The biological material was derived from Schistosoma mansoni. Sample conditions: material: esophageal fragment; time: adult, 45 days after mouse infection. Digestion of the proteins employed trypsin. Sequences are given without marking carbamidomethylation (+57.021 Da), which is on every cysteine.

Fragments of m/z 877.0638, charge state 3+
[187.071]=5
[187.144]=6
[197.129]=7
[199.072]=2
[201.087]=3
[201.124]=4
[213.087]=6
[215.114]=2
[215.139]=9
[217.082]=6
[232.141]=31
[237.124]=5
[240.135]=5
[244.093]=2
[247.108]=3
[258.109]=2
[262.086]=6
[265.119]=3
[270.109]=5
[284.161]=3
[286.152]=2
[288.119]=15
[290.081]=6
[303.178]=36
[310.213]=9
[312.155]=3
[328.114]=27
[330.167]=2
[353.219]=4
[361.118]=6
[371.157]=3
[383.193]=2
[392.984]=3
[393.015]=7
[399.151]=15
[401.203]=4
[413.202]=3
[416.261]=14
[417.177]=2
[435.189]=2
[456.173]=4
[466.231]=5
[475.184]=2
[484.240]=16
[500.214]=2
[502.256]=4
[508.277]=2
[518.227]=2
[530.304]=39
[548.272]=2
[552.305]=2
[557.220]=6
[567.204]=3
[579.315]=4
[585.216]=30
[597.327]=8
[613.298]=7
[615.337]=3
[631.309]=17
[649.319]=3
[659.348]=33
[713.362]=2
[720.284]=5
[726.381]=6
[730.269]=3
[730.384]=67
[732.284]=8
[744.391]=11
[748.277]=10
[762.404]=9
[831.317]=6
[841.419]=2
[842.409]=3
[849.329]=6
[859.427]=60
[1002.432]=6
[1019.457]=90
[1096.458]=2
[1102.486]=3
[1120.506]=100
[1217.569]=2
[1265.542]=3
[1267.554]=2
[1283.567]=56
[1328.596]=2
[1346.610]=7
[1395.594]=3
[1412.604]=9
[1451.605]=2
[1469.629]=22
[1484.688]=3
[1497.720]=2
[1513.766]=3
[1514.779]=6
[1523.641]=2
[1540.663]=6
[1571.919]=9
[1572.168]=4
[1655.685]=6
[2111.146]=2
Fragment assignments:
232.141	y2
303.178	y3
416.261	y4
530.304	y5
659.348	y6
730.384	y7
859.427	y8
1019.457	y9
1120.506	y10
1283.567	y11
1412.604	y12
1469.629	y13
1540.663	y14
1655.685	y15
215.139	b2
615.337	b6
762.404	b7
1217.569	b12
1346.610	b13
215.114	y2-NH3
286.152	y3-NH3
713.362	y7-NH3
841.419	y8-H2O
1002.432	y9-NH3
1102.486	y10-H2O
1395.594	y12-NH3
1523.641	y14-NH3
197.129	b2-H2O
310.213	b3-H2O
597.327	b6-H2O
744.391	b7-H2O
1328.596	b13-H2O
187.144	a2
187.071	DA internal
199.072	SE-H2O internal
201.087	EA internal
201.124	LS internal
213.087	PD internal
217.082	SE internal
237.124	YT-CO internal
244.093	EN internal
247.108	YT-H2O internal
258.109	AGE internal
262.086	TC internal
265.119	YT internal
270.109	SEA-H2O internal
288.119	SEA internal
290.081	CE internal
312.155	LSE-H2O internal
328.114	PDD internal
330.167	LSE internal
361.118	CEA internal
399.151	PDDA internal
401.203	LSEA internal
435.189	SEAF internal
456.173	PDDAG internal
475.184	FPDD internal
585.216	PDDAGE internal
ID: LTLSEAFPDDAGEYTCEAENIAGR
Confidence: high, 99%
PTMs: only the fixed ones
Molecular formula: C111H169N29O43S
Residues the ladder does not order: L1-T2, L3-A6, P8-D9, G23-R24